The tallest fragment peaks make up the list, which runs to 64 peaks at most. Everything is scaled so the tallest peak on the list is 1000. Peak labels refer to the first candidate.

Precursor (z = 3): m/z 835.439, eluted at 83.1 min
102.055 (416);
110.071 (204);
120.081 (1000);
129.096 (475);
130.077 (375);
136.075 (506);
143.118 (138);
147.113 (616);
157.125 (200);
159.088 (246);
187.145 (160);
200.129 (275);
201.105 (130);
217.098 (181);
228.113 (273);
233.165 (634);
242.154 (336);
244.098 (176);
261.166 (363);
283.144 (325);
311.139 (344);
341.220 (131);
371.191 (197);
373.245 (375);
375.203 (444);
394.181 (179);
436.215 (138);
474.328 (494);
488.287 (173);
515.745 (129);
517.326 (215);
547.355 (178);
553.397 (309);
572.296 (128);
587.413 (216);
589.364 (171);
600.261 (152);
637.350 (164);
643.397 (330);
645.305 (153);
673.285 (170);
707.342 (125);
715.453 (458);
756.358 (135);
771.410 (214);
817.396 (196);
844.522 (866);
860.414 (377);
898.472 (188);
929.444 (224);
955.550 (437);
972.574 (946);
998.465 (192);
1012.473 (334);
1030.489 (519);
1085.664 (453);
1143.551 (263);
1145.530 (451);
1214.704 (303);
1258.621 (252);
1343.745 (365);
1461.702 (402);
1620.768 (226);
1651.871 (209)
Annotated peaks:
- 147.113: y1
- 187.145: y3^2
- 474.328: y4
- 587.413: y5
- 844.522: y7
- 972.574: y8
- 1085.664: y9
- 1214.704: y10
- 1343.745: y11
- 375.203: b3
- 488.287: b4
- 860.414: b7
- 955.550: y8-NH3
- 929.444: b8-H2O
- 1030.489: b9-H2O
- 233.165: a2
- 341.220: INI internal
- 371.191: ELQ internal
- 102.055: imm. E
- 120.081: imm. F
Potential peptides:
  FINIDQESTIEELQEQITLLK | 99%
Chemical formula: C111H182N26O39 | Measured neutral mass: 2503.295 Da | Stretches of unproven order: F1-N3, D5-E7, S8-I10, E15-Q16

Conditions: The digestion used trypsin.